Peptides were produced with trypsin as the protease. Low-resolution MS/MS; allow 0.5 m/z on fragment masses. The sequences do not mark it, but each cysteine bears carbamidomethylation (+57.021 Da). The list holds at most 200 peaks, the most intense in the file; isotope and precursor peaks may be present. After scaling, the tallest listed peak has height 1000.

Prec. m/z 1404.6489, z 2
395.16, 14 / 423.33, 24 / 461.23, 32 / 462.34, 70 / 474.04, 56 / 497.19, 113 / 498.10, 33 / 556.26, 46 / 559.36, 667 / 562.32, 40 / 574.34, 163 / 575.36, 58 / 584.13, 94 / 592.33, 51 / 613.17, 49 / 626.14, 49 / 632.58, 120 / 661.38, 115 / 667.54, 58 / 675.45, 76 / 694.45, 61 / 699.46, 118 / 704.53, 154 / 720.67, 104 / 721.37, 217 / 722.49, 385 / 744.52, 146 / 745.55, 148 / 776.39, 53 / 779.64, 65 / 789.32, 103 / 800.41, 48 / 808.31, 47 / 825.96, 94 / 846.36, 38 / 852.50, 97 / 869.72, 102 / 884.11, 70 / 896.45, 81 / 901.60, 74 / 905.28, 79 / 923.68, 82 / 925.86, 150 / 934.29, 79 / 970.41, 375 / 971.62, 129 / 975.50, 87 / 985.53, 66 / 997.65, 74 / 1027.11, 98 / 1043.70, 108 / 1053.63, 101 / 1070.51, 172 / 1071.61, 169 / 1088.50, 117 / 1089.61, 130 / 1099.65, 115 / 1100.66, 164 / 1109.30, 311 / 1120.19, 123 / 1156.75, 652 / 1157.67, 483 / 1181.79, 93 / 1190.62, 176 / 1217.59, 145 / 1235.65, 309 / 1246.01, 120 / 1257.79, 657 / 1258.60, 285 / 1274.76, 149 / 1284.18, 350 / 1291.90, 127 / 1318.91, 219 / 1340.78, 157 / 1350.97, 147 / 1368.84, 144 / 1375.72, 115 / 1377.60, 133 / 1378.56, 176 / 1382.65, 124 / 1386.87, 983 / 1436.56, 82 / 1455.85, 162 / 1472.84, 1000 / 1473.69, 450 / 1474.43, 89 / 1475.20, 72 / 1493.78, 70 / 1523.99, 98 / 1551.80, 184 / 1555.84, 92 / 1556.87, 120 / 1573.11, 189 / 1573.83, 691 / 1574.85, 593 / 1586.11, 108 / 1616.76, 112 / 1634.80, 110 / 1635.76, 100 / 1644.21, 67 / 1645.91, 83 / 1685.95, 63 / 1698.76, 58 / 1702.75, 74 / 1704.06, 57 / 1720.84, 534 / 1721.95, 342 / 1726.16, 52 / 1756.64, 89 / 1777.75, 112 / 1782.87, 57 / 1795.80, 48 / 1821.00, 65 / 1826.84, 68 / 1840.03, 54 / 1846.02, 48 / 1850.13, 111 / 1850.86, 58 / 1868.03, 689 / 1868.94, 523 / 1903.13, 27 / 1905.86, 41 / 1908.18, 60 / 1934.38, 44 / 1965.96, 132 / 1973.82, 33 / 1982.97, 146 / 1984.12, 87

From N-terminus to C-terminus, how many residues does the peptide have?
A total of 24 residues.

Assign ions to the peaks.
y4 462.34
y5 559.36
b5-H2O 574.34
b5 592.33
y6-H2O 704.53
b6-H2O 721.37
y6 722.49
b7-H2O 808.31
y7-NH3 852.50
y7 869.72
b9-H2O 1070.51
b9 1088.50
y9 1099.65
y19++ 1109.30
y10 1156.75
y10 isotope 1157.67
y20++ 1190.62
b10-H2O 1217.59
b10 1235.65
y11 1257.79
y11 isotope 1258.60
y13-NH3 1455.85
y13 1472.84
y13 isotope 1473.69
b13 1551.80
y14-H2O 1555.84
y14-NH3 1556.87
y14 1573.83
y14 isotope 1574.85
b14-H2O 1634.80
y15 1720.84
y15 isotope 1721.95
b16-H2O 1821.00
y16 1868.03
y16 isotope 1868.94
y17 1982.97
y17 isotope 1984.12

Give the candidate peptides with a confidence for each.
- ELGEYFSDFFTSQTGETFYPHVAK(+8.01) (confidence 0.99)